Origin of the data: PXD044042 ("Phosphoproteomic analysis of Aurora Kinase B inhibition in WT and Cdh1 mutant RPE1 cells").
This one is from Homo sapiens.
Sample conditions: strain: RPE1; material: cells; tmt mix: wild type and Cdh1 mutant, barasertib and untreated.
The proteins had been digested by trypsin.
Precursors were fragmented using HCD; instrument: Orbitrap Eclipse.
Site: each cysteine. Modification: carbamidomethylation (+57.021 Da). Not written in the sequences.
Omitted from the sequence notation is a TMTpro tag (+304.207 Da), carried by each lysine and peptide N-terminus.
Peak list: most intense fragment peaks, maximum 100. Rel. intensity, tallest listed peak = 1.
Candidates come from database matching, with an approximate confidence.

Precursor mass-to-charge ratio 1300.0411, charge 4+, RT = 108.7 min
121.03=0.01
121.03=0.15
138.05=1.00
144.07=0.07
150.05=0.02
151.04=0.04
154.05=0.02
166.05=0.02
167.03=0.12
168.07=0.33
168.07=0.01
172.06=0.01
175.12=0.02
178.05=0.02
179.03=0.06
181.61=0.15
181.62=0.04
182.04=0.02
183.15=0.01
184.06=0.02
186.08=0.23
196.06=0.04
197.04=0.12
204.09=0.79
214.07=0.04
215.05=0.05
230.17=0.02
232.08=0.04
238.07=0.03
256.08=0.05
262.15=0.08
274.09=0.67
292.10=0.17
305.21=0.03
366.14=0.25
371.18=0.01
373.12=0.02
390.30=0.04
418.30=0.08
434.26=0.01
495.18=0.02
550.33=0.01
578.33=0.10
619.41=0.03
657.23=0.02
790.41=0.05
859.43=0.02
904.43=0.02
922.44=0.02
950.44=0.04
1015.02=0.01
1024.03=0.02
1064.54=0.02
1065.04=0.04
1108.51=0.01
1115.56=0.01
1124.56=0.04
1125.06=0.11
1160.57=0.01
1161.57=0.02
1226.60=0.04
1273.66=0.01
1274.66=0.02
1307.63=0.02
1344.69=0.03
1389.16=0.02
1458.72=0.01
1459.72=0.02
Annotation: -
Rank 1: no confident match
Precursor neutral mass: 5196.135 Da